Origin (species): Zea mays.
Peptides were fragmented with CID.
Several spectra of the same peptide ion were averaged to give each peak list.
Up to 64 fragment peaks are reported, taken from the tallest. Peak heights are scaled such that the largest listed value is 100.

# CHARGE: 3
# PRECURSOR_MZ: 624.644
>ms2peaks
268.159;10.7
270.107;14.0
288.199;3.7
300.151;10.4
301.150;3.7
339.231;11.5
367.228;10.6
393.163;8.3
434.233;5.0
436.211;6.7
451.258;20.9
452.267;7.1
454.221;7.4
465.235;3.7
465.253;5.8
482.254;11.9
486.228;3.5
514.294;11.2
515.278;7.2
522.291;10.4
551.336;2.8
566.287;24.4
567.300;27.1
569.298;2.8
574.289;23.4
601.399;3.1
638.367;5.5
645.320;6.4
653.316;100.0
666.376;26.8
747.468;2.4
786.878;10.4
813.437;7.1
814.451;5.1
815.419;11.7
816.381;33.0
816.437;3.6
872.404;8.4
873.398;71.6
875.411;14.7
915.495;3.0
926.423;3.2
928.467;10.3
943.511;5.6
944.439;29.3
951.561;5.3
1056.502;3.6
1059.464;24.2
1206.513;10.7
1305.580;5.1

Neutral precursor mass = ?
1870.910 Da, obtained as 3 × (m/z − 1.00728).

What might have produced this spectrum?
ALDPGLVFDAGYSDYLR
ID confidence: confident

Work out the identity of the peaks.
ion	m/z
internal PGL	268.16
internal DPG	270.11
y2	288.20
b3	300.15
b3 isotope	301.15
internal PGLV	367.23
y3-NH3	434.23
b5-H2O	436.21
y3	451.26
y3 isotope	452.27
b5	454.22
internal PGLVF	514.29
y4	566.29
b6	567.30
y5	653.32
b7	666.38
y14(2+)	786.88
b8	813.44
b8 isotope	814.45
y6	816.38
y7	873.40
y8-H2O	926.42
b9	928.47
y8	944.44
b11	1056.50
y9	1059.46
y10	1206.51
y11	1305.58

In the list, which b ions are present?
b3, b5, b6, b7, b8, b9 and b11.

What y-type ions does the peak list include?
y2, y3, y4, y5, y6, y7, y8, y9, y10, y11 and y14.

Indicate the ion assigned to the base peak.
Assignment for m/z 653.316: y5, i.e. the last 5 residues (SDYLR), charge 1+.